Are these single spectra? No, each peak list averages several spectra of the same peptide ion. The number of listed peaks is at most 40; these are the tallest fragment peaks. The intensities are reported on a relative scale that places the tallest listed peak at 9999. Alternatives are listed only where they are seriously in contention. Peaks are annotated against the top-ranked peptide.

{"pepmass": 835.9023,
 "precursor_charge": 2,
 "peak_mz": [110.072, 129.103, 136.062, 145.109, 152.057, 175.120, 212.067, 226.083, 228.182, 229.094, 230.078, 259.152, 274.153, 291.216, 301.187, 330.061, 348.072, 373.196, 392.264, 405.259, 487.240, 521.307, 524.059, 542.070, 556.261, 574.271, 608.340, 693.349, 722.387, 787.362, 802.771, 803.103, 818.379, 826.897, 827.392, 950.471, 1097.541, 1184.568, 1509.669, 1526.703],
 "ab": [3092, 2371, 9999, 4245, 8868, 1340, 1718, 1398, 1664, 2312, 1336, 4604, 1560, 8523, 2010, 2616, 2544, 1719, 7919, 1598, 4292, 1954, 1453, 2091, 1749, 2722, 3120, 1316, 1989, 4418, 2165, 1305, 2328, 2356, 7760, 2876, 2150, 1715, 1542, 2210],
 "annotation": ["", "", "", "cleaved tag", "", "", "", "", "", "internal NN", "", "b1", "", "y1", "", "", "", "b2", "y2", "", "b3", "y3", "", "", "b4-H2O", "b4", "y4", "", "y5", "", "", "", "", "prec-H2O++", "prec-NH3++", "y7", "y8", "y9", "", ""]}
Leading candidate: (itraq4)-NNNSFNNNSETK(itraq4) (firm, 99%)
Elemental formula: C62[13C]6H107N21[15N]2O26 | Calculated monoisotopic mass: 1669.7900 Da | Explained intensity: 50% | Cleavages seen: 10 of 11 | Order taken from the database: none

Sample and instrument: The sample was sourced from Plasmodium falciparum. Fragmentation method: HCD.